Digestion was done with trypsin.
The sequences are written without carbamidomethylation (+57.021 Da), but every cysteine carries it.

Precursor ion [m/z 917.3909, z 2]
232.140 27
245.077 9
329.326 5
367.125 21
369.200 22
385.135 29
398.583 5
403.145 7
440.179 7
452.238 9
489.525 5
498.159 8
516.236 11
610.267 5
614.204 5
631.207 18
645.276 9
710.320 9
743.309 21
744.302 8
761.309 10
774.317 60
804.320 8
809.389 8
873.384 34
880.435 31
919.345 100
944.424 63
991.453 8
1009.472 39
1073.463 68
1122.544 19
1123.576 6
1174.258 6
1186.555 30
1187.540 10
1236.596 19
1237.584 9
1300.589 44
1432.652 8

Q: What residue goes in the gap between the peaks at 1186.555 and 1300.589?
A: The gap comes to 114.034. The residue that fits is asparagine (N), residue mass 114.043.

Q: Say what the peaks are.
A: y(2) +GR = 232.14, y(3) +H = 369.20, y(4) +M[Oxidation] = 516.24, y(5) +E = 645.28, y(6) +E = 774.32, y(7) +V = 873.38, y(8) +A = 944.42, y(9) +E = 1073.46, y(10) +L = 1186.56, y(11) +N = 1300.59, b(2) +ED = 245.08, b(4) +AS = 403.15, b(7) +MNL = 761.31, y(4)-64 = 452.24, y(6)-64 = 710.32, y(7)-64 = 809.39, y(9)-64 = 1009.47, y(11)-64 = 1236.60, b(4)-18 = 385.14, b(6)-17 = 631.21, b(7)-18 = 743.31

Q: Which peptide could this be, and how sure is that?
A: EDASMNLEAVEEM[Oxidation]HGR
ID confidence: 99%

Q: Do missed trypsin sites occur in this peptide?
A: Count: 0.